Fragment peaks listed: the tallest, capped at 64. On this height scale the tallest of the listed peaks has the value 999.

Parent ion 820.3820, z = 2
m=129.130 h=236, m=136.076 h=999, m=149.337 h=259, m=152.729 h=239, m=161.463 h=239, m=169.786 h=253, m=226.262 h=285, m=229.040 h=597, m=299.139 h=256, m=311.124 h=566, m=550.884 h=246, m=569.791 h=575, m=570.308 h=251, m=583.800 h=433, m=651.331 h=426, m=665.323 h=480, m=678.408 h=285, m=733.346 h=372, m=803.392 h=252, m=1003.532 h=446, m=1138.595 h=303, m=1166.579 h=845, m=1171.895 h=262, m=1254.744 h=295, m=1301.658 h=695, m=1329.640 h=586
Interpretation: KTTRTSDVGGYYYE
Est. probability: 60%
Precursor neutral mass: 1638.749 Da
Interpreted peaks: 136.076 Imm-Y; 311.124 y2+; 583.800 b11++; 665.323 b12++; 1003.532 b10+; 1166.579 b11+; 1301.658 a12+; 1329.640 b12+

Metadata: The sample was taken from Homo sapiens. The sample: material: frontal cortex; clinical group: Alzheimer's disease. Peptides were produced with Lys-N as the protease. Fragmentation was carried out by HCD, with Orbitrap Eclipse as the instrument.